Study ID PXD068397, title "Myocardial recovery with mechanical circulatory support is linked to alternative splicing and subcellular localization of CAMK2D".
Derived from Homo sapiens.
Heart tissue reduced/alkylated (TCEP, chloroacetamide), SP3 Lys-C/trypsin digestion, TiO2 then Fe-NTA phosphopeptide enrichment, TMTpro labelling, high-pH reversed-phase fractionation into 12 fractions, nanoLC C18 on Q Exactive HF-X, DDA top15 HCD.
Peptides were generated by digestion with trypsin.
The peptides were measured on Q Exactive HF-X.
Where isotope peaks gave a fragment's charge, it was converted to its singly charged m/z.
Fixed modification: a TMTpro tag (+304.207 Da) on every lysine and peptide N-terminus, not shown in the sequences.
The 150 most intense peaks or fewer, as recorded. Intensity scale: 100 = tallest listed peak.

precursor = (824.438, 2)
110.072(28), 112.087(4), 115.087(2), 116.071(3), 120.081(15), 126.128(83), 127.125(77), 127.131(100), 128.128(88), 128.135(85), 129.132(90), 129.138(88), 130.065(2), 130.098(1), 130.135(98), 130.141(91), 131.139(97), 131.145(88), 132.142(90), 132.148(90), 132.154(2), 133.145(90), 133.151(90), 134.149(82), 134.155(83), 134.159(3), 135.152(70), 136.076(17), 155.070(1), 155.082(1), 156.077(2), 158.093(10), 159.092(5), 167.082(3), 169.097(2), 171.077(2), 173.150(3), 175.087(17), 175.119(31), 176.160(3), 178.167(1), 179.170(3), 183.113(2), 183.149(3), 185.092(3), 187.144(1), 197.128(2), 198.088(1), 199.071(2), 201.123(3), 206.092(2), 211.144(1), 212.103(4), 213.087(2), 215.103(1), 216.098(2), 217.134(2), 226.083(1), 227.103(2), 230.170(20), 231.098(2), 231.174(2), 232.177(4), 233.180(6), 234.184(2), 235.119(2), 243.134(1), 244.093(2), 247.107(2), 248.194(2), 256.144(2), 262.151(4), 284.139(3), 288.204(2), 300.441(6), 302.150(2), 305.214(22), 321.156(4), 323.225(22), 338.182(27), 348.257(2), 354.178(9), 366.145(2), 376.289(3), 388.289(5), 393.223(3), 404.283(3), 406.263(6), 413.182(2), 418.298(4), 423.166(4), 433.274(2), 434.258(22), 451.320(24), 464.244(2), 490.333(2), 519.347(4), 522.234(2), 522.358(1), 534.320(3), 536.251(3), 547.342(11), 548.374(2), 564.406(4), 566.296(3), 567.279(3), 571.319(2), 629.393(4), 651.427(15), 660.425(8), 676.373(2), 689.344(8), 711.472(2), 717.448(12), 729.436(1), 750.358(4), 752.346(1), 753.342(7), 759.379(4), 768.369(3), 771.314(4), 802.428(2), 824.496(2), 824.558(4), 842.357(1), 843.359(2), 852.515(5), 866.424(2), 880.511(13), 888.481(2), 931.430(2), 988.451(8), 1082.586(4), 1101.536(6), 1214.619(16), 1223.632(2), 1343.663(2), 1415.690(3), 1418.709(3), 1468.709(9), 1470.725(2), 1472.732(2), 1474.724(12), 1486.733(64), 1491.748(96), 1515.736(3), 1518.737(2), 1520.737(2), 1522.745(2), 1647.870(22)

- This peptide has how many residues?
  10 residues.

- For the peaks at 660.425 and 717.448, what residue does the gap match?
  The observed gap, 57.023, agrees with the residue mass of glycine (G), 57.021.

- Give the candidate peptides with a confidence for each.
  EILGYW[Oxidation]VEYR, 0.90

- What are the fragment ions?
  Imm-R-NH3 112.087; reporter ion 126.128; reporter ion 127.125; reporter ion 127.131; reporter ion 128.128; reporter ion 128.135; reporter ion 129.132; reporter ion 129.138; reporter ion 130.135; reporter ion 130.141; reporter ion 131.139; reporter ion 131.145; reporter ion 132.142; reporter ion 132.148; reporter ion 132.154; reporter ion 133.145; reporter ion 133.151; reporter ion 134.149; reporter ion 134.155; reporter ion 134.159; reporter ion 135.152; Imm-Y 136.076; y1-NH3 158.093; Imm-W 159.092; y1 175.119; cleaved tag 305.214; y2-NH3 321.156; y2 338.182; a1 406.263; internal GYW[Oxidation] 423.166; b1 434.258; a2 519.347; internal GYW[Oxidation]V 522.234; internal LGYW[Oxidation] 536.251; b2 547.342; y4 566.296; b3 660.425; b4 717.448; y5-H2O 750.358; y5 768.369; a5 852.515; b5 880.511; y6 931.430; y7 988.451; b6 1082.586; y8 1101.536; y9 1214.619; p 1647.870

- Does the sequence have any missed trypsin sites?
  Missed cleavages: none.

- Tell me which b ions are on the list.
  b1, b2, b3, b4, b5 and b6.